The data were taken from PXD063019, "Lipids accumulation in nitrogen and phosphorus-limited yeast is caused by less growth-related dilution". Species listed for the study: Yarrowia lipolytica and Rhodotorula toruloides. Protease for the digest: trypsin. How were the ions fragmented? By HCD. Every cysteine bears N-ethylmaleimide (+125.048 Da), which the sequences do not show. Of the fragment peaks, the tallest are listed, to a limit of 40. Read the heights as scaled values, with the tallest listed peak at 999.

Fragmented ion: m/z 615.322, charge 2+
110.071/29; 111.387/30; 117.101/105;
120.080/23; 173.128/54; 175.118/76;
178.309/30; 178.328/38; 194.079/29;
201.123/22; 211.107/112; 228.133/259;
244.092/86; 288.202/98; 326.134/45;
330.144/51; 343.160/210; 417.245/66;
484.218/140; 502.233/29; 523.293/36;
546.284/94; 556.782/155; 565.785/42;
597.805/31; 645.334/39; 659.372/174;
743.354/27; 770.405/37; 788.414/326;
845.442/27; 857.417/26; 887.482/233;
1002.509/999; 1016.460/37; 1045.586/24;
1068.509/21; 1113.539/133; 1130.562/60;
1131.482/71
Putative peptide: VQDVELEELR
Est. probability: 0.99
PTMs: none
Explained intensity: 78%
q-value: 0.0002
Neutral mass: 1228.629 Da
Order not shown by the fragments: none
Interpreted peaks:
110.071/29 "?"; 111.387/30 "?"; 117.101/105 "?";
120.080/23 "?"; 173.128/54 "?"; 175.118/76 "y1";
178.309/30 "?"; 178.328/38 "?"; 194.079/29 "?";
201.123/22 "?"; 211.107/112 "b2-NH3"; 228.133/259 "b2";
244.092/86 "int. QD"; 288.202/98 "y2"; 326.134/45 "b3-NH3";
330.144/51 "?"; 343.160/210 "b3"; 417.245/66 "y3";
484.218/140 "?"; 502.233/29 "?"; 523.293/36 "?";
546.284/94 "y4"; 556.782/155 "y9-H2O++"; 565.785/42 "y9++";
597.805/31 "?"; 645.334/39 "?"; 659.372/174 "y5";
743.354/27 "?"; 770.405/37 "y6-H2O"; 788.414/326 "y6";
845.442/27 "?"; 857.417/26 "?"; 887.482/233 "y7";
1002.509/999 "y8"; 1016.460/37 "?"; 1045.586/24 "?";
1068.509/21 "?"; 1113.539/133 "y9-NH3"; 1130.562/60 "y9";
1131.482/71 "?"